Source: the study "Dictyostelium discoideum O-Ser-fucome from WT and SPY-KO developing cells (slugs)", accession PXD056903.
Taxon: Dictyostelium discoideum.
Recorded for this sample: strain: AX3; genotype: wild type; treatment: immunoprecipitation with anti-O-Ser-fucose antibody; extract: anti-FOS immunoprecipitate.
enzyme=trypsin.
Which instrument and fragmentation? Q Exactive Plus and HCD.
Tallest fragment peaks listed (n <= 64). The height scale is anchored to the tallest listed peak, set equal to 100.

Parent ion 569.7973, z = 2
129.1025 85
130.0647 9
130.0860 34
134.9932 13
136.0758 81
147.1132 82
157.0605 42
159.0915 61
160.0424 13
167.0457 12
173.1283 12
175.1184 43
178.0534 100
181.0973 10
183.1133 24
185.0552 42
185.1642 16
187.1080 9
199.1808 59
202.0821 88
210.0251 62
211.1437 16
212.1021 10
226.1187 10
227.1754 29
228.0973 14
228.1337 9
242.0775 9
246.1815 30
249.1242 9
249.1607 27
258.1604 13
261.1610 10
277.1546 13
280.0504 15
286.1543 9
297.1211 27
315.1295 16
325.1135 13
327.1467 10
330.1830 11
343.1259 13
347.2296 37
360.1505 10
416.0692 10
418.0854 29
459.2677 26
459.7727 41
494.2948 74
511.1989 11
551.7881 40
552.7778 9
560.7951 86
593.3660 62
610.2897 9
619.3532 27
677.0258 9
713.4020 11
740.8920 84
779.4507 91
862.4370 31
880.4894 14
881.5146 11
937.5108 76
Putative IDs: {"SNGTWVFTVK": "99%"}
Mods: none
Chemical formula: C53H79N13O15
Calculated monoisotopic mass: 1137.5819 Da
Backbone bonds with an ion: 8 of 9
Precursor neutral mass: 1137.580 Da
Order taken from the database: S1-N2
Explained peaks:
129.1025: y1-H2O
130.0860: y1-NH3
147.1132: y1
159.0915: immonium W
185.0552: b2-NH3
202.0821: b2
242.0775: b3-NH3
246.1815: y2
249.1242: internal FT
258.1604: internal WV-CO
286.1543: internal WV
343.1259: b4-NH3
347.2296: y3
360.1505: b4
494.2948: y4
560.7951: prec-H2O 2+
593.3660: y5
779.4507: y6
880.4894: y7
937.5108: y8